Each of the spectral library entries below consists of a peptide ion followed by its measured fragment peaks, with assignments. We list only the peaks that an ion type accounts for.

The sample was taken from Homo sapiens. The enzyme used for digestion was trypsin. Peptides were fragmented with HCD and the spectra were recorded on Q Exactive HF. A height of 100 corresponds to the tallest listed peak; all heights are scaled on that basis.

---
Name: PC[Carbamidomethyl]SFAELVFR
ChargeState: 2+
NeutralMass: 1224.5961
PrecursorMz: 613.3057
mz_array: [120.081, 133.043, 175.119, 230.096, 258.091, 322.187, 345.123, 421.255, 534.338, 663.383, 734.420, 881.488, 968.520, 1128.550]
intensity_array: [35, 10, 21, 50, 55, 8, 14, 9, 16, 21, 35, 35, 100, 64]
ann: ["immonium F", "immonium C(cam)", "y1+", "a2+", "b2+", "y2+", "b3+", "y3+", "y4+", "y5+", "y6+", "y7+", "y8+", "y9+"]
Estimated probability: 0.99

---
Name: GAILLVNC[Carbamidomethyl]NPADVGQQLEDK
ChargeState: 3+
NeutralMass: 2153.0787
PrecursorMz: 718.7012
mz_array: [129.102, 130.086, 133.043, 147.113, 242.150, 262.139, 355.233, 468.317, 504.266, 916.469, 1031.501, 1199.589]
intensity_array: [77, 38, 26, 75, 100, 21, 58, 24, 21, 33, 68, 57]
ann: ["y1-H2O+", "y1-NH3+", "immonium C(cam)", "y1+", "b3+", "y2+", "b4+", "b5+", "y4+", "y8+", "y9+", "y11+"]
Estimated probability: 0.99